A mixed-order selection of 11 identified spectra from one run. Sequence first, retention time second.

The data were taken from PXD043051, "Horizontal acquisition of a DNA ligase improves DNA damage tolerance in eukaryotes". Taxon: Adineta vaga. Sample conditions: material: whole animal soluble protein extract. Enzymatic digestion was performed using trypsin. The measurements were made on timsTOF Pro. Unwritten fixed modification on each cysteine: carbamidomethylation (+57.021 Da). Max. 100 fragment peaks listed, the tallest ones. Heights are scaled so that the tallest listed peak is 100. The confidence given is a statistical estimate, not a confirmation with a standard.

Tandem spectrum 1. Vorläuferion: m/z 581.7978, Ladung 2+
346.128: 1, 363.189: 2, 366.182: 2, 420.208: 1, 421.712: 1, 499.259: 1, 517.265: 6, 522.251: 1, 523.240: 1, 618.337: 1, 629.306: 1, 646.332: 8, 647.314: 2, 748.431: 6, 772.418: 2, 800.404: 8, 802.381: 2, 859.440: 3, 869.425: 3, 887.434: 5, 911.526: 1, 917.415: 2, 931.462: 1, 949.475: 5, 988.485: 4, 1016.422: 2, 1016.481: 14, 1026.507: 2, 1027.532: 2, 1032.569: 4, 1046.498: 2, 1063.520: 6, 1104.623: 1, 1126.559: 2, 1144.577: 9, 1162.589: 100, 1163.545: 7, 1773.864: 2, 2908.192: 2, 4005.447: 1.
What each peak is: y(3) = 363.189, y(4) = 420.208, y(5) = 517.265, y(8) = 949.475, y(9) = 1063.520, b(5) = 646.332, b(7) = 800.404, b(8) = 887.434, b(9) = 1016.481, y(5)-H2O = 499.259, y(8)-H2O = 931.462, y(9)-NH3 = 1046.498, b(5)-NH3 = 629.306, b(8)-H2O = 869.425, a(5) = 618.337, a(8) = 859.440, a(9) = 988.485, precursor = 1162.589
Likeliest peptide: VNFREPGSEK
Assignment confidence: 99%
RT: 12.1 min

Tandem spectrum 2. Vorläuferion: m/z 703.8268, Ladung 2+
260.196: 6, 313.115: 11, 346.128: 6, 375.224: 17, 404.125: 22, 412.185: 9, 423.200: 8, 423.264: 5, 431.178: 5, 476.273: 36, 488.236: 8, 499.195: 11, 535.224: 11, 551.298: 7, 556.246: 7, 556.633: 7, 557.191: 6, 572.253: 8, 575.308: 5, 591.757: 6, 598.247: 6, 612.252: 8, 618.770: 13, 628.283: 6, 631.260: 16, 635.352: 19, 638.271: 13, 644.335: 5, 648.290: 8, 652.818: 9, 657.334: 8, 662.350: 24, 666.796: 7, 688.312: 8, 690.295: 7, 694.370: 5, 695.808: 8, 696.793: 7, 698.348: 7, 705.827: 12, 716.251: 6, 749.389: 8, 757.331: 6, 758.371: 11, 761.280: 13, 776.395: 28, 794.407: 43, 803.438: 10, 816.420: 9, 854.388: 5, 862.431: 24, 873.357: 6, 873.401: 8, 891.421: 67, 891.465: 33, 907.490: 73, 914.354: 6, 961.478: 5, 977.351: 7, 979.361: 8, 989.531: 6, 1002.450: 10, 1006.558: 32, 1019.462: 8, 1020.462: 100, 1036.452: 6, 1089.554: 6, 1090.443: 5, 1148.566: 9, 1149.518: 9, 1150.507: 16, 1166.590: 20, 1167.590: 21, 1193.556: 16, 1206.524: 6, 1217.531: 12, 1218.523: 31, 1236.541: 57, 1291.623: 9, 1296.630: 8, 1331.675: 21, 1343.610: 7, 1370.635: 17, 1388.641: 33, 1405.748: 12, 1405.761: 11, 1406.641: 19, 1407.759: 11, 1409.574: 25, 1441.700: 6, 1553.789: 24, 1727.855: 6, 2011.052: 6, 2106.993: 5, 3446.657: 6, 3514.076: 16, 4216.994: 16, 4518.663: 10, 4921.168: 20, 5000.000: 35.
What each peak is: y(2) = 260.196, y(3) = 375.224, y(4) = 476.273, y(5) = 662.350, y(6) = 776.395, y(7) = 891.421, y(8) = 1020.462, y(9) = 1149.518, y(10) = 1236.541, y(10)++ = 618.770, b(6) = 631.260, y(5)-H2O = 644.335, y(7)-H2O = 873.401, y(8)-H2O = 1002.450, y(10)-H2O = 1218.523, y(11)-NH3++ = 666.796, b(8)-NH3 = 914.354, precursor = 1406.641, int(SEE) = 346.128
Likeliest peptide: GISEEDNWTDIK
Assignment confidence: 99%
RT: 45.9 min

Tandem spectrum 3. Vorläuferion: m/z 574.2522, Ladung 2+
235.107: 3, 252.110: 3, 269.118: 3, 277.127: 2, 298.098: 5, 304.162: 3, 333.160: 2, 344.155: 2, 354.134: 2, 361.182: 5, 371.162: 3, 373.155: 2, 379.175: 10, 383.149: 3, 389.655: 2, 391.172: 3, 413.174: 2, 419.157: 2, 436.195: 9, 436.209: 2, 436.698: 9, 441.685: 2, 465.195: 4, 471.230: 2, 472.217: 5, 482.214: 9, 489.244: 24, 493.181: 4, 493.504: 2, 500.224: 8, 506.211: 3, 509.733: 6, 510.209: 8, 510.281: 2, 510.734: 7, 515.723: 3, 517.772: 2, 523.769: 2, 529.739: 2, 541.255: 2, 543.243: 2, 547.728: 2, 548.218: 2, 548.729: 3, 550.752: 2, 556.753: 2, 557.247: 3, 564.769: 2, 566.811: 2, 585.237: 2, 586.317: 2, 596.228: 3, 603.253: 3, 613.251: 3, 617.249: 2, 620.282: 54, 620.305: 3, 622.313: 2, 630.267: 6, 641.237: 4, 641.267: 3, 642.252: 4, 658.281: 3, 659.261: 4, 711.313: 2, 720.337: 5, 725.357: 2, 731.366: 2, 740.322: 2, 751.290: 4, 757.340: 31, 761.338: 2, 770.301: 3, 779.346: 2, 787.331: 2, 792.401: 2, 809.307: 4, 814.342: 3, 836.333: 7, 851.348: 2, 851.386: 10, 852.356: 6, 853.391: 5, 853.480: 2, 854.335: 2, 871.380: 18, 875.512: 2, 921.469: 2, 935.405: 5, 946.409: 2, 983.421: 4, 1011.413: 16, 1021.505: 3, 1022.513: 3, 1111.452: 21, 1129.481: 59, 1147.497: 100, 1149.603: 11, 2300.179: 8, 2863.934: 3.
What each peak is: y(2) = 304.162, y(3) = 361.182, y(4) = 489.244, y(5) = 620.282, y(6) = 757.340, y(6)++ = 379.175, y(7) = 871.380, y(7)++ = 436.195, y(8)++ = 509.733, b(5) = 659.261, b(6) = 787.331, y(3)-NH3 = 344.155, y(4)-H2O = 471.230, y(4)-NH3 = 472.217, y(5)-NH3 = 603.253, y(6)-NH3 = 740.322, b(3)-H2O = 373.155, b(4)-H2O = 510.209, b(6)-NH3 = 770.301, precursor = 1147.497, int(NHM) = 383.149, y(7)++ isotope = 436.698
Likeliest peptide: EFNHMQGER
Assignment confidence: 99%
RT: 6.7 min

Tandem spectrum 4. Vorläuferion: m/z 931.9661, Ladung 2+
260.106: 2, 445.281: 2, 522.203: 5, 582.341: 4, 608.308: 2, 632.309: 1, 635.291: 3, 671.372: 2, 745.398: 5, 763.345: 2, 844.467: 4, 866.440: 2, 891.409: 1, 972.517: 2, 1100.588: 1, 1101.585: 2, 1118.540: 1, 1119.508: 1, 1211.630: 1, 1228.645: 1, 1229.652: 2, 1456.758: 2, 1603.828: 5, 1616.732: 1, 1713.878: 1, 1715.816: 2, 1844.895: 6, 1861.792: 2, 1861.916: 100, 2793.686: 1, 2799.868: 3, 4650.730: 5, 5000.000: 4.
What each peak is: y(4) = 445.281, y(5) = 582.341, y(6) = 745.398, y(7) = 844.467, y(8) = 972.517, y(9) = 1100.588, y(10) = 1228.645, y(11)++ = 671.372, y(12) = 1456.758, y(13) = 1603.828, y(14)++ = 866.440, b(2) = 260.106, b(4) = 522.203, b(5) = 635.291, b(6) = 763.345, b(7) = 891.409, b(9) = 1118.540, y(10)-NH3 = 1211.630, y(14)-H2O = 1713.878, y(9) isotope = 1101.585
Likeliest peptide: MQFDLQQQVYHGQLK
Assignment confidence: 99%
RT: 51.0 min

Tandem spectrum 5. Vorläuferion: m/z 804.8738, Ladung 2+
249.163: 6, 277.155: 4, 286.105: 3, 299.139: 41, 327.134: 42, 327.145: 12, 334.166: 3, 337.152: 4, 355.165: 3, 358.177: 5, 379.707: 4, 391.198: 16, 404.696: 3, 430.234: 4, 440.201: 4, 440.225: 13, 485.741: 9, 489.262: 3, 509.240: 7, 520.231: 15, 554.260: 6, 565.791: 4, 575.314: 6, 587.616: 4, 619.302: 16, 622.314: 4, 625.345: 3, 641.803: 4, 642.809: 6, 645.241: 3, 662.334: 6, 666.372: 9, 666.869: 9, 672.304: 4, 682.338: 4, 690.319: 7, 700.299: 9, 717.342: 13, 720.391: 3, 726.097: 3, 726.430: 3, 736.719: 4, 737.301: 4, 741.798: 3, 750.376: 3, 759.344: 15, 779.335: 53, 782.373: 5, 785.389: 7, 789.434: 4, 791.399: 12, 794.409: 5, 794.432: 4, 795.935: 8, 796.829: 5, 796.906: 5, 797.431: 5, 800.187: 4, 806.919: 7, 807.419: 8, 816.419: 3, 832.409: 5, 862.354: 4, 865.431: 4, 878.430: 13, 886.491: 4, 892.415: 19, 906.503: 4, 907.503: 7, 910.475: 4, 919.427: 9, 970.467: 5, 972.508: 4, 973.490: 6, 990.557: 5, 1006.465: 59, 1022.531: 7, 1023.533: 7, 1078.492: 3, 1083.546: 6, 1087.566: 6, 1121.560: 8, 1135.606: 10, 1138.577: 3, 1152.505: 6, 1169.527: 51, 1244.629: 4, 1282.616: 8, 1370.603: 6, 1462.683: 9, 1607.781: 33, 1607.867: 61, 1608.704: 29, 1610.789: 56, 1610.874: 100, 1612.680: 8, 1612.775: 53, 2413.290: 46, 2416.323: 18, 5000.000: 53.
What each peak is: y(3) = 391.198, y(4) = 520.231, y(5) = 619.302, y(6) = 779.335, y(7) = 892.415, y(8) = 1006.465, y(9) = 1169.527, y(10) = 1282.616, y(10)++ = 641.803, b(2) = 327.134, b(3) = 440.225, y(9)-NH3 = 1152.505, b(5)-NH3 = 700.299, a(2) = 299.139, int(YIYN) = 554.260
Likeliest peptide: YYIYNLCVESER
Assignment confidence: 99%
RT: 57.1 min

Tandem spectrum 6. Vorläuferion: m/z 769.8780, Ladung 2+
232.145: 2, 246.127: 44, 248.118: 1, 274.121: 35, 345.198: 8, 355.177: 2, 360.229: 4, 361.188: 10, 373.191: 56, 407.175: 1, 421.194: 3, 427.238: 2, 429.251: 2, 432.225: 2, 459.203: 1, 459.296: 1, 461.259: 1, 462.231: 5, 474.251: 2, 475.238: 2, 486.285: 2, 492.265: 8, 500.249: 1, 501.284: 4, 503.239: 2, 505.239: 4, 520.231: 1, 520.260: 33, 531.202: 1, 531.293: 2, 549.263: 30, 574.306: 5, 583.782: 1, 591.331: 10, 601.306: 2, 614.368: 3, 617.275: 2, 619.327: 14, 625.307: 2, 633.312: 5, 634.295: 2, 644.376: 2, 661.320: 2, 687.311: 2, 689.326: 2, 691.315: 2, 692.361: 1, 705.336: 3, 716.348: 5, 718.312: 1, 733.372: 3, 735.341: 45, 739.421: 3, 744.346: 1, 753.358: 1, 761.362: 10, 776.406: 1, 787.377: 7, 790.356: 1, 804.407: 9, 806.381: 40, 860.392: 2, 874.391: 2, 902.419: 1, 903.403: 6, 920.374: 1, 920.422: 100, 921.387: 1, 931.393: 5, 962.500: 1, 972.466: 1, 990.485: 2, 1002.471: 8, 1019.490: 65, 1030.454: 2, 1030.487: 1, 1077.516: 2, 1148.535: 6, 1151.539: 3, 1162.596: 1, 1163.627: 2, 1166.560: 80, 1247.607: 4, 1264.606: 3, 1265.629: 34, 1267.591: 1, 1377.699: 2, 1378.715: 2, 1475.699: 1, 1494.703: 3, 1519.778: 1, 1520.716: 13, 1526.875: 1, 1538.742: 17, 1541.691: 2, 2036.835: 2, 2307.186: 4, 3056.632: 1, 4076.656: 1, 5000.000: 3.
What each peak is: y(3) = 361.188, y(4) = 462.231, y(5) = 549.263, y(6) = 735.341, y(7) = 806.381, y(8) = 920.422, y(9) = 1019.490, y(10) = 1166.560, y(10)++ = 583.782, y(11) = 1265.629, y(11)++ = 633.312, y(12) = 1378.715, b(2) = 274.121, b(3) = 373.191, b(4) = 520.260, b(5) = 619.327, b(6) = 733.372, b(7) = 804.407, b(8) = 990.485, b(9) = 1077.516, y(6)-NH3 = 718.312, y(8)-H2O = 902.419, y(8)-NH3 = 903.403, y(9)-NH3 = 1002.471, y(11)-H2O = 1247.607, b(3)-H2O = 355.177, b(6)-NH3 = 716.348, b(7)-NH3 = 787.377, b(8)-H2O = 972.466, a(2) = 246.127, a(3) = 345.198, a(4) = 492.265, a(5) = 591.331, precursor-NH3++ = 761.362, precursor = 1538.742, int(LVF) = 360.229, int(FVNA) = 432.225, int(LVFV) = 459.296
Likeliest peptide: CLVFVNAWSTEGR
Assignment confidence: 99%
RT: 66.9 min

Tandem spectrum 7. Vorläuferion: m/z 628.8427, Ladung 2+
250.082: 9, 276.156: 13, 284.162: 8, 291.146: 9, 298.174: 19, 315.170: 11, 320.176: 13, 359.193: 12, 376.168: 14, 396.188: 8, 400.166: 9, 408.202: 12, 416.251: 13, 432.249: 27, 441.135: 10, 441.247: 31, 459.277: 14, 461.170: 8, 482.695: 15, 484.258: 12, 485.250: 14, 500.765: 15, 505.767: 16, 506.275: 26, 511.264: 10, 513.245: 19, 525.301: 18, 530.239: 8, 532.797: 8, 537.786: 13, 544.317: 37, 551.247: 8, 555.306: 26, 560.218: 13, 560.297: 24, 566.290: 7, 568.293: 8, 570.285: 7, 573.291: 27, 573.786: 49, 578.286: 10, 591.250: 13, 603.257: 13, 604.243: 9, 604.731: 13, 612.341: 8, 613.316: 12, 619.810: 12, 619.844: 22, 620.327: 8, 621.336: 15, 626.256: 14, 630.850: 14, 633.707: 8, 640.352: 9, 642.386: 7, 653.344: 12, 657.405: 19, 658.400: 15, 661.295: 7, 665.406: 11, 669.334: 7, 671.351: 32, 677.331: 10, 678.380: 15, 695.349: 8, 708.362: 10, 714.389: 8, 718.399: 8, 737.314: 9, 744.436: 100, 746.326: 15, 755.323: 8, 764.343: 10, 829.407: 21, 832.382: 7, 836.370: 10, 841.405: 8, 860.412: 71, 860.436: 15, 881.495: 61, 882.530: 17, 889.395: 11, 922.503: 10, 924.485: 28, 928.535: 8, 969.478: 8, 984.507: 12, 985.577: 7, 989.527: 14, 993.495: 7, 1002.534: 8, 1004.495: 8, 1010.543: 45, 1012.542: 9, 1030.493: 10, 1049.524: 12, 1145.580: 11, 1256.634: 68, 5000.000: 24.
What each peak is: y(4) = 544.317, y(5) = 657.405, y(6) = 744.436, y(7) = 881.495, y(7)++ = 441.247, y(8) = 1010.543, y(8)++ = 505.767, y(9)++ = 555.306, b(4) = 513.245, b(7) = 841.405, b(8) = 969.478, b(8)++ = 485.250, y(7)-H2O++ = 432.249, y(8)-NH3 = 993.495, b(6)-H2O = 695.349, precursor-H2O++ = 619.844, precursor-NH3++ = 620.327
Likeliest peptide: FVEHSLQQLR
Assignment confidence: 99%
RT: 27.7 min

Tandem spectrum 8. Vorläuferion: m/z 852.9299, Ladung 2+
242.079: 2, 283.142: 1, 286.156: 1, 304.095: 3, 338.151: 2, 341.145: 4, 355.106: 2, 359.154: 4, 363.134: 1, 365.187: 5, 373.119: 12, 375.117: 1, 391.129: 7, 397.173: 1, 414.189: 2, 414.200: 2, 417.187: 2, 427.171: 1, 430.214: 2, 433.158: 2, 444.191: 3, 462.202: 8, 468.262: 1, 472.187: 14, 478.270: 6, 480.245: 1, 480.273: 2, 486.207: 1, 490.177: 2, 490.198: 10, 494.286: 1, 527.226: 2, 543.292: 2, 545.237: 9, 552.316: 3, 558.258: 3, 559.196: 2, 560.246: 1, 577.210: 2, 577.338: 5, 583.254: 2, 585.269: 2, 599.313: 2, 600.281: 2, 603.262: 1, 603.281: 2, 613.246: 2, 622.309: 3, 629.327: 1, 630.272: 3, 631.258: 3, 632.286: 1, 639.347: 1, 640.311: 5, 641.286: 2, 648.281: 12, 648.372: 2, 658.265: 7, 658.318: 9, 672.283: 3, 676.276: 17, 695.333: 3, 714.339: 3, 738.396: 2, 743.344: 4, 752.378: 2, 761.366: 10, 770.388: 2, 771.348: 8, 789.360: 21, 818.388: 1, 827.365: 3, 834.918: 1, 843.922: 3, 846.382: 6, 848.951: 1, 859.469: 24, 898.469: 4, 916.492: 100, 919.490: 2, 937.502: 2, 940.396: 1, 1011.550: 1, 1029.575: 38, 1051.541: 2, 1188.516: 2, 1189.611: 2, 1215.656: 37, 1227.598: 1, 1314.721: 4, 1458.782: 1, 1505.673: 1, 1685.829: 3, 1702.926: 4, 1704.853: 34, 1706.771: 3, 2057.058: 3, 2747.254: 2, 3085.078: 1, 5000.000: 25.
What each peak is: y(3) = 365.187, y(4) = 478.270, y(5) = 577.338, y(6) = 648.372, y(8) = 859.469, y(9) = 916.492, y(10) = 1029.575, y(11) = 1215.656, y(12) = 1314.721, y(14) = 1458.782, b(3) = 304.095, b(4) = 391.129, b(5) = 490.198, b(6) = 676.276, b(7) = 789.360, b(8) = 846.382, b(4)-H2O = 373.119, b(5)-H2O = 472.187, b(6)-H2O = 658.265, b(7)-H2O = 771.348, a(4) = 363.134, a(5) = 462.202, a(6) = 648.281, a(7) = 761.366, a(8) = 818.388, precursor-H2O++ = 843.922, precursor = 1704.853, int(PNA) = 283.142, int(VW) = 286.156, int(DGSV) = 359.154
Likeliest peptide: MDGSVWLGPNAVLSMK
Assignment confidence: 99%
RT: 79.5 min

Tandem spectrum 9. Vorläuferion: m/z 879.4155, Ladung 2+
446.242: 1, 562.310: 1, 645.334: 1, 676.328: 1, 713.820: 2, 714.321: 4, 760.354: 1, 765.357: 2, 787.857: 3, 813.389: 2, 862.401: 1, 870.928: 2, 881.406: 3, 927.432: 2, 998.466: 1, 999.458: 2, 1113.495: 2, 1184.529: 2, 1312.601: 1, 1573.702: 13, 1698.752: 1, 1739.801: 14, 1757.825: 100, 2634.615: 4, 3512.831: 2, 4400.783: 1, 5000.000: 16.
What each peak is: y(6) = 676.328, y(7) = 813.389, y(8) = 927.432, y(9) = 998.466, y(10) = 1113.495, y(11) = 1184.529, y(12) = 1312.601, y(13)++ = 713.820, y(14) = 1573.702, b(4) = 446.242, b(6) = 645.334, b(7) = 760.354, precursor = 1757.825
Likeliest peptide: AIFNQADANHDGTIDR
Assignment confidence: 99%
RT: 30.6 min

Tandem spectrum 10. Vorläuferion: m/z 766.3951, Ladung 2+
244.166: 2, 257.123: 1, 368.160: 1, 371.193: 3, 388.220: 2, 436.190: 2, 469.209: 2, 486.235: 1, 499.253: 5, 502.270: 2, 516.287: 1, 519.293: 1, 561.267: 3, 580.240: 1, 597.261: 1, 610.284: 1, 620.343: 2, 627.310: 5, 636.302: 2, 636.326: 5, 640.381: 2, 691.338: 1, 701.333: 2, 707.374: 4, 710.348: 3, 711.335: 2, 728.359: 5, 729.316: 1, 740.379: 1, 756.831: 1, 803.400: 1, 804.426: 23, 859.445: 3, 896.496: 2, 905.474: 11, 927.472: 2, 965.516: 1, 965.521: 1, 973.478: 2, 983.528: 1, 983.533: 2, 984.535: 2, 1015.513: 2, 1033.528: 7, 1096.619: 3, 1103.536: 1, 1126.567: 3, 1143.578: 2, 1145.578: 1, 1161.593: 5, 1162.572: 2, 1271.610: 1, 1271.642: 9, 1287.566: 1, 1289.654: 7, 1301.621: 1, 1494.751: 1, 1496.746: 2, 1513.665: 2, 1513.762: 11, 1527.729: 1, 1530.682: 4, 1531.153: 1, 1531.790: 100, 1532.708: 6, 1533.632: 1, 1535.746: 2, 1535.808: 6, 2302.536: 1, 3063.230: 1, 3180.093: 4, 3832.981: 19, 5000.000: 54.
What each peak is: y(2) = 244.166, y(4) = 519.293, y(5) = 620.343, y(6) = 707.374, y(7) = 804.426, y(8) = 905.474, y(9) = 1033.528, y(10) = 1161.593, y(11) = 1289.654, b(3) = 371.193, b(4) = 499.253, b(5) = 627.310, b(6) = 728.359, y(4)-NH3 = 502.270, y(10)-H2O = 1143.578, y(11)-H2O = 1271.642, y(11)-H2O++ = 636.326, y(12)-NH3++ = 701.333, b(5)-NH3 = 610.284, b(6)-H2O = 710.348, b(6)-NH3 = 711.335, int(QQQT) = 486.235, int(PSTFQ) = 561.267
Likeliest peptide: LEQQQTPSTFQPK
Assignment confidence: 99%
RT: 27.1 min

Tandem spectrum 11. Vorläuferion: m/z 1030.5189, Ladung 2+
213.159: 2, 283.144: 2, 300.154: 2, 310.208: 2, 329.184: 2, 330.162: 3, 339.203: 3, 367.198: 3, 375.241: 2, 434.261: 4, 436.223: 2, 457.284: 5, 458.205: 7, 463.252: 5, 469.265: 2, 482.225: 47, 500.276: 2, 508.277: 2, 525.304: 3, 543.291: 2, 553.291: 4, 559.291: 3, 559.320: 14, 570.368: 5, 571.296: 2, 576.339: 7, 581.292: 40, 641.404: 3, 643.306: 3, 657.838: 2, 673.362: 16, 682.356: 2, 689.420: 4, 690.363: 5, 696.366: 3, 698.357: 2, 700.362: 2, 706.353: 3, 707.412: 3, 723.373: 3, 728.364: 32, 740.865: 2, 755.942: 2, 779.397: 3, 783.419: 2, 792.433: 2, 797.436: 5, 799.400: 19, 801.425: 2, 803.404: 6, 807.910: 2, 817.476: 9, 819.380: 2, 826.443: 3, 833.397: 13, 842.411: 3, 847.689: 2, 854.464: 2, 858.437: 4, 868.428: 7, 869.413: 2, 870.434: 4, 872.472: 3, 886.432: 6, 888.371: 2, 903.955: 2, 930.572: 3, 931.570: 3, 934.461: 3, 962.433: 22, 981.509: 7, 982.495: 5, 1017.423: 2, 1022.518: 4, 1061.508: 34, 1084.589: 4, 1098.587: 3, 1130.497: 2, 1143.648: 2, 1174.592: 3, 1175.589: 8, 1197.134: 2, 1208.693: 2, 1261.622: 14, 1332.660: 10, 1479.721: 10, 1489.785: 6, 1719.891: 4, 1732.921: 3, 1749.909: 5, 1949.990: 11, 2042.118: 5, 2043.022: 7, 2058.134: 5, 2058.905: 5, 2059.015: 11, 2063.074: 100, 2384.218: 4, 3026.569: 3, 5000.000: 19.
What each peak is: y(5) = 559.320, y(6) = 673.362, y(7) = 833.397, y(8) = 962.433, y(9) = 1061.508, y(10) = 1174.592, y(11) = 1261.622, y(12) = 1332.660, y(13) = 1479.721, y(16)++ = 903.955, b(4) = 367.198, b(5) = 482.225, b(6) = 581.292, b(7) = 728.364, b(8) = 799.400, b(9) = 886.432, b(11) = 1098.587, b(9)-H2O = 868.428, b(9)-NH3 = 869.413, b(10)-H2O = 981.509, b(10)-NH3 = 982.495, a(4) = 339.203, a(9) = 858.437, int(IV) = 213.159, int(ALD) = 300.154
Likeliest peptide: (pyro)-QAALDVFASIVECNPSTVR
Assignment confidence: 99%
Apparently also in the isolation window: FYFLSDDELLQILSQTK/2 at m/z 1030.54, with b(3) = 458.205, y(4) = 463.252, b(4) = 571.296, y(5) = 576.339, y(6) = 689.420, y(7) = 817.476, b(8) = 1017.423, y(13) = 1489.785
RT: 97.8 min